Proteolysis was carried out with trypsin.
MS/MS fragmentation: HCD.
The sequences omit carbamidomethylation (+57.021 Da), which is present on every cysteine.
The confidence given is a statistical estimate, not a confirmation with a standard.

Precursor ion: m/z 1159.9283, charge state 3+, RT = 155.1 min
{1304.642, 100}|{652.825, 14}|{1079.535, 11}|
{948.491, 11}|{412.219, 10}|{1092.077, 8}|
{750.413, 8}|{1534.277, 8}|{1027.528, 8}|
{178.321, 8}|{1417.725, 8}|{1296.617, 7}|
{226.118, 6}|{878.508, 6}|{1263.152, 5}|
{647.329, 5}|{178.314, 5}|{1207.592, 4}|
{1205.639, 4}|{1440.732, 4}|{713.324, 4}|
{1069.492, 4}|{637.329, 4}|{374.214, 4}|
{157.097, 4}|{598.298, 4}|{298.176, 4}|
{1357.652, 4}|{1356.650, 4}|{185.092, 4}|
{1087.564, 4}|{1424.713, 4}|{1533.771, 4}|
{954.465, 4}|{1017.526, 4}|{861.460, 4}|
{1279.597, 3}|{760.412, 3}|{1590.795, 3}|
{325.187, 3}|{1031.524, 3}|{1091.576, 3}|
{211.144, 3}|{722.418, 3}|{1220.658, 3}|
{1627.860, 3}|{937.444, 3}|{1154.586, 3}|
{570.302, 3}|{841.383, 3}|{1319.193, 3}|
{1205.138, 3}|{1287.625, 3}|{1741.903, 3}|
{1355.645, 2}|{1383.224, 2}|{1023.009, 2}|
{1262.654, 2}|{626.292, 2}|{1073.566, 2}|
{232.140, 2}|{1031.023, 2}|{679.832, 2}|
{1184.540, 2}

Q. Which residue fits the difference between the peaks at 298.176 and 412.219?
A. The spacing comes out at 114.043. That corresponds to asparagine (N), residue mass 114.043.

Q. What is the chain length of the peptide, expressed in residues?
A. The peptide is 32 residues long.

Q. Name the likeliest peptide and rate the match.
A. SPLNWDQLDNLKPQSGGPLLPQMSTLCIAAGR (0.99)

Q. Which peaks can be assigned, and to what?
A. y(2) +GR at 232.140 | y(4) +AA at 374.214 | y(6) +CI at 647.329 | y(7) +L at 760.412 | y(8) +T at 861.460 | y(9) +S at 948.491 | y(10) +M at 1079.535 | y(11) +Q at 1207.592 | y(12) +P at 1304.642 | y(12)++ at 652.825 | y(13) +L at 1417.725 | y(15) +PL at 1627.860 | y(17) +GG at 1741.903 | y(20)++ +PQS at 1027.528 | y(21)++ +K at 1091.576 | y(23)++ +NL at 1205.138 | y(24)++ +D at 1262.654 | y(25)++ +L at 1319.193 | y(26)++ +Q at 1383.224 | y(27)++ +D at 1440.732 | y(28)++ +W at 1533.771 | y(29)++ +N at 1590.795 | b(2) +SP at 185.092 | b(3) +L at 298.176 | b(4) +N at 412.219 | b(5) +W at 598.298 | b(6) +D at 713.324 | b(7) +Q at 841.383 | b(8) +L at 954.465 | b(9) +D at 1069.492 | b(11) +NL at 1296.617 | b(12) +K at 1424.713 | b(19)++ at 1031.023 | b(20)++ +L at 1087.564 | y(12)-NH3 at 1287.625 | b(8)-NH3 at 937.444 | b(11)-NH3 at 1279.597 | a(2) at 157.097 | a(5) at 570.302 | int(PL) at 211.144 | int(PQ) at 226.118 | int(PLN) at 325.187 | int(PLNWD) at 626.292 | b(19)++ iso1 at 1031.524 | y(23)++ iso1 at 1205.639 | y(24)++ iso1 at 1263.152 | y(28)++ iso1 at 1534.277